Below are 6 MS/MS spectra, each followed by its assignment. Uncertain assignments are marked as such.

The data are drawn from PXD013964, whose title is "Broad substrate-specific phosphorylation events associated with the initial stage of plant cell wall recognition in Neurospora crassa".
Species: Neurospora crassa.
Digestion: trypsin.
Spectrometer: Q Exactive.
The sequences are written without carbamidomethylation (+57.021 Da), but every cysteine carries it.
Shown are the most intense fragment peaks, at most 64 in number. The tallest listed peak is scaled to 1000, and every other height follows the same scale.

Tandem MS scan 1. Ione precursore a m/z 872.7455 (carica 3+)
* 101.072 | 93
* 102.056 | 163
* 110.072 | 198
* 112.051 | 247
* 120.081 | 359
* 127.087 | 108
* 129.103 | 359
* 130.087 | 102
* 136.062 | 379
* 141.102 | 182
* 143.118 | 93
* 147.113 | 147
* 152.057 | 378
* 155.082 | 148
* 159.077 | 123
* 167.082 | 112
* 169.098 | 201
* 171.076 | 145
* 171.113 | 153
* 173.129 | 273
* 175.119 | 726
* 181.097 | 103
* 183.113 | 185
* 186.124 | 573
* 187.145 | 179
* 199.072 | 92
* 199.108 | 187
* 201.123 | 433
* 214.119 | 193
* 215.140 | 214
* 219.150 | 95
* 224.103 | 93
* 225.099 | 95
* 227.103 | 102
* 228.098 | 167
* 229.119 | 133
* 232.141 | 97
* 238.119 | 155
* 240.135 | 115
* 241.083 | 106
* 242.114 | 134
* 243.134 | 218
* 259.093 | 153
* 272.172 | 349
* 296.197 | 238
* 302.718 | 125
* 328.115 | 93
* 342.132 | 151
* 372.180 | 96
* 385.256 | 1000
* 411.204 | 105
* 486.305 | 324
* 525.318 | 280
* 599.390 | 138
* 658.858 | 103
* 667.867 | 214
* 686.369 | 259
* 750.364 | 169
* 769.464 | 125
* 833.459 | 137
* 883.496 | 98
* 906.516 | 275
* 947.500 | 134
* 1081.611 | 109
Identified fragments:
ion	m/z
y3	385.256
y1	175.119
b2	201.123
y4	486.305
a2	173.129
b3-H2O	296.197
b2-H2O	183.113
immonium E	102.056
y5	599.390
y7	833.459
y8	947.500
y7-CH4SO	769.464
y8-CH4SO	883.496
internal IEE	372.180
Best match: VTIEESASSAVNGGS[+79.9663]PTNSM[+15.9949]LTPIR isolated at M+2
Confidence: 0.55
Competing matches: VTIEES[+79.9663]ASSAVNGGSPTNSM[+15.9949]LTPIR isolated at M+2 (confidence 0.10); VTIEESASSAVN[+0.9840]GGS[+79.9663]PTNSM[+15.9949]LTPIR isolated at M+1 (confidence 0.05); VTIEESAS[+79.9663]SAVNGGSPTNSM[+15.9949]LTPIR isolated at M+2 (confidence 0.05)

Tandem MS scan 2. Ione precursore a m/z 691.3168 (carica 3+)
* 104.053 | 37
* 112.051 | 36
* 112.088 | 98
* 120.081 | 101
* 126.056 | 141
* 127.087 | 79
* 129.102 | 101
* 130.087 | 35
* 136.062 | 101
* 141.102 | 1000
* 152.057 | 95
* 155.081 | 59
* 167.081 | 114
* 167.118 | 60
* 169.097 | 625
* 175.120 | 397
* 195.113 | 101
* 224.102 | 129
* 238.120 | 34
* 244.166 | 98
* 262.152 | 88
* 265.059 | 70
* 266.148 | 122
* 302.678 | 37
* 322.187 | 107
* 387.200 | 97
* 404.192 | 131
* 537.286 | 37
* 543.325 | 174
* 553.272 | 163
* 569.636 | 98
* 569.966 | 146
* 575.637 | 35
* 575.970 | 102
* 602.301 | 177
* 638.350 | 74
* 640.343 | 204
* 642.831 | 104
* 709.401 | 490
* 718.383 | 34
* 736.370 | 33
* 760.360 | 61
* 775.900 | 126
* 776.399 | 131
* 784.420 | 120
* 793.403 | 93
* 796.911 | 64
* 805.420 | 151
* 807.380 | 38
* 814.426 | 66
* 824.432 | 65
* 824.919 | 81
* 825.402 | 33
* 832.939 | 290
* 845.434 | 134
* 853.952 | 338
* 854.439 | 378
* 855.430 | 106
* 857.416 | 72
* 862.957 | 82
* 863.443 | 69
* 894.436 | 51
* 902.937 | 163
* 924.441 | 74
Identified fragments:
ion	m/z
y7-H3PO4	709.401
y1	175.120
y5	543.325
y7²⁺	404.192
immonium R-NH3	112.088
y17-H2O²⁺	793.403
y2	262.152
b2-H2O	265.059
y19²⁺	894.436
y7	807.380
Best match: T[+79.9663]TSPASGLGGPGSIPS[+79.9663]PAISR isolated at M+2
Confidence: 0.20
Competing matches: TT[+79.9663]SPASGLGGPGSIPS[+79.9663]PAISR isolated at M+2 (confidence 0.10); TTS[+79.9663]PASGLGGPGSIPS[+79.9663]PAISR isolated at M+2 (confidence 0.10); TTSPASGLGGPGS[+79.9663]IPS[+79.9663]PAISR isolated at M+2 (confidence 0.05)
The fragments leave the site open.

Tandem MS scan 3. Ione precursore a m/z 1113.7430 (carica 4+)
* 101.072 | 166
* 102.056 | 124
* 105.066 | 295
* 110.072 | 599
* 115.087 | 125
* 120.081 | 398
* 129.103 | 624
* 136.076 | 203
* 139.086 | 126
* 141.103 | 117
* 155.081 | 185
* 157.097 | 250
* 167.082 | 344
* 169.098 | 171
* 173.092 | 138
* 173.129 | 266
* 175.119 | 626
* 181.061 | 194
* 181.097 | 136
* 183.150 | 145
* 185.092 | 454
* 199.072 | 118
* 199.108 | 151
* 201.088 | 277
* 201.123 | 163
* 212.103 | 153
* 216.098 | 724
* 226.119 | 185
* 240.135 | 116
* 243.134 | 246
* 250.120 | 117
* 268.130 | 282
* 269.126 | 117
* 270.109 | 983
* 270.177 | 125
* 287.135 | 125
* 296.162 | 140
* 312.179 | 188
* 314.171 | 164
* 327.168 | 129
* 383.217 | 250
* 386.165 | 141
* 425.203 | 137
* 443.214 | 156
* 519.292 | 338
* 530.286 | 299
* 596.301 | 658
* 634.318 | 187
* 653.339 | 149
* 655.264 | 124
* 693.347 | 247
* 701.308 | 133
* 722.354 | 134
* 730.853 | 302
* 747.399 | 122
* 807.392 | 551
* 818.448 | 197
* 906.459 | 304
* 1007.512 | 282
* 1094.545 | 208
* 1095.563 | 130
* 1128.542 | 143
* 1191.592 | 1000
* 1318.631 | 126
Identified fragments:
ion	m/z
y1	175.119
immonium H	110.072
immonium F	120.081
y5	519.292
y8	818.448
y6	634.318
b2-H2O	226.119
immonium Q	101.072
b21-H3PO4²⁺	1128.542
immonium E	102.056
y7	747.399
Best match: DKDS[+79.9663]QPDHQRPASLAPTNLSDPDDKDTDTFEDAIDTGSVR isolated at M+2
Confidence: 0.35
Competing matches: DKDSQPDHQRPAS[+79.9663]LAPTNLSDPDDKDTDTFEDAIDTGSVR isolated at M+2 (confidence 0.15)
The fragments leave the site open.

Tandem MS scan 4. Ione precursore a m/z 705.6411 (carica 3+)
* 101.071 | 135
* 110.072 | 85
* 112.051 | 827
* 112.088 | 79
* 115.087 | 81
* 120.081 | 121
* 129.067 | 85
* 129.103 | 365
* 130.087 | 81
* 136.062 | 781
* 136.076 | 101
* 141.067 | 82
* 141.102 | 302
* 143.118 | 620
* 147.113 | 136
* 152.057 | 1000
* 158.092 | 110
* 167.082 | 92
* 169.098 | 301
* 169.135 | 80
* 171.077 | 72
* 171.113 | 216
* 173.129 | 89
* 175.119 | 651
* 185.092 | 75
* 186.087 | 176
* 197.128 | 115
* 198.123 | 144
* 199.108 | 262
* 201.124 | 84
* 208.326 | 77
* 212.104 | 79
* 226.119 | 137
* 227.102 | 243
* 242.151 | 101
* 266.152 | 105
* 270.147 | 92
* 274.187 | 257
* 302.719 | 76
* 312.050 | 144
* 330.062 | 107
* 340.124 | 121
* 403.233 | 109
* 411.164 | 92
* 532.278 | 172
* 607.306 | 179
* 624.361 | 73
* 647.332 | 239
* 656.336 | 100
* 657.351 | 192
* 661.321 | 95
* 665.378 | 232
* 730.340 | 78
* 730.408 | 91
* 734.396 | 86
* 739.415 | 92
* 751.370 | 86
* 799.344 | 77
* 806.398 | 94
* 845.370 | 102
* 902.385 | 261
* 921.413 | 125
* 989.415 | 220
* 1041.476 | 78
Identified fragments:
ion	m/z
y1	175.119
a2	143.118
y8-H3PO4	902.385
y2	274.187
y9-H3PO4	989.415
b2	171.113
b8	657.351
internal AGG	186.087
y4	532.278
y1-NH3	158.092
y3	403.233
y7-H3PO4	845.370
y5	661.321
immonium R-NH3	112.088
y6-H3PO4	730.340
Best match: GIGGSLTAGGANASGDS[+79.9663]EEEVR isolated at M+1
Confidence: 0.95
Mods: phosphorylation on S17
Order taken from the database: G1-I2, G3-A8, G9-S17

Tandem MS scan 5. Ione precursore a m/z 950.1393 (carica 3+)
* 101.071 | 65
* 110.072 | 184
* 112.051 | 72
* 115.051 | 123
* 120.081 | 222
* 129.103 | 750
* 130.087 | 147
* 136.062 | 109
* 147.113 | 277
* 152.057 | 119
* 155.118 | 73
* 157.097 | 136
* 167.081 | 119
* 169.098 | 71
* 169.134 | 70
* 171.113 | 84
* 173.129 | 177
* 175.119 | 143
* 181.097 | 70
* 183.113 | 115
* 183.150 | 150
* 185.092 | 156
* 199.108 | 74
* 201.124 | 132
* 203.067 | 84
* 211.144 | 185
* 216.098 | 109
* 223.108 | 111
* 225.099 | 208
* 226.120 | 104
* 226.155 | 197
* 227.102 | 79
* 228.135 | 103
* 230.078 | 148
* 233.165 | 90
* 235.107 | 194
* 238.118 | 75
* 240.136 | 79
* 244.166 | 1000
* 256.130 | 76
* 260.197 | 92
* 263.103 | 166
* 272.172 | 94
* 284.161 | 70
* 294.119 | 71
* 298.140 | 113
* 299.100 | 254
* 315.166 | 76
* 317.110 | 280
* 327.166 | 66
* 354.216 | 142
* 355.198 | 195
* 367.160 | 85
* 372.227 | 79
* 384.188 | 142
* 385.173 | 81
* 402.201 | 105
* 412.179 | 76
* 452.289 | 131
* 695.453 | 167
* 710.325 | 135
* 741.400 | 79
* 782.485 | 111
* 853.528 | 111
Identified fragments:
ion	m/z
y2	244.166
y1-H2O	129.103
b4	317.110
y1	147.113
b4-H2O	299.100
y2-H2O	226.155
y3-NH3	355.198
y6	695.453
b3	230.078
y1-NH3	130.087
y3-H2O	354.216
internal PLLQ	452.289
b2	115.051
y8	853.528
y7	782.485
y3	372.227
internal TVN	315.166
b5-H2O	412.179
internal ASP	256.130
internal ASP-H2O	238.118
immonium Q	101.071
Best match: GGDSITVNLGSSPTKS[+79.9663]ENGLASPLLQPK isolated at M+1
Confidence: 0.20
Competing matches: GGDSITVNLGSS[+79.9663]PTKSENGLASPLLQPK isolated at M+1 (confidence 0.20); GGDSITVNLGS[+79.9663]SPTKSEN[+0.9840]GLASPLLQPK (confidence 0.20); GGDSITVNLGSSPT[+79.9663]KSENGLASPLLQPK isolated at M+1 (confidence 0.05)

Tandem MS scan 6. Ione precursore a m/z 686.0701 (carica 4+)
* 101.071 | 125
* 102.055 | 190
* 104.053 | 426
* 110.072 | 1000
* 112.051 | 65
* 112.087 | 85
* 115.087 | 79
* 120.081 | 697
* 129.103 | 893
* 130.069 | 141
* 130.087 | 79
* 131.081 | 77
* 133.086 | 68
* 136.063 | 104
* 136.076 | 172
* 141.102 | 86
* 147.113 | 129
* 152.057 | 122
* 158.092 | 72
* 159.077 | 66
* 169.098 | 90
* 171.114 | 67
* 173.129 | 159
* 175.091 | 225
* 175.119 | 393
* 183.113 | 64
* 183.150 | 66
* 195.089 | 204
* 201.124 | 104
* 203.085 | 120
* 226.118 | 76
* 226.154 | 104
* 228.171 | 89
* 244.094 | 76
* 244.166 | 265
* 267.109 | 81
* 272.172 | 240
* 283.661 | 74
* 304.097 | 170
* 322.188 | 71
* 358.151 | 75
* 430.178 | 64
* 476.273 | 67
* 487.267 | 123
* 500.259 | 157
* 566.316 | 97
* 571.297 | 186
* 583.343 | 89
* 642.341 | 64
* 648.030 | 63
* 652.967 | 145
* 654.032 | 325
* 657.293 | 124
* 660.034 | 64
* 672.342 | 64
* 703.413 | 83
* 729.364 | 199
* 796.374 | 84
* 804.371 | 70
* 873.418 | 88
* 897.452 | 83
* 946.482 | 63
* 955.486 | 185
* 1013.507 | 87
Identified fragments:
ion	m/z
immonium H	110.072
immonium M	104.053
y1	175.119
a2	175.091
y7	729.364
immonium E	102.055
y5	571.297
y18-H3PO4²⁺	955.486
immonium Y	136.076
internal DGM	304.097
y4	500.259
b2	203.085
b16-H3PO4²⁺	873.418
immonium R-NH3	112.087
y9	897.452
internal PAG	226.118
internal ADG	244.094
y1-NH3	158.092
y6	672.342
Best match: MADGMVKPTYERPSLS[+79.9663]PAGTASHTR isolated at M+1
Confidence: 0.60
Competing matches: MADGMVKPTYERPS[+79.9663]LSPAGTASHTR isolated at M+1 (confidence 0.15); MADGMVKPT[+79.9663]YERPSLSPAGTASHTR isolated at M+1 (confidence 0.10)
The fragments leave the site open.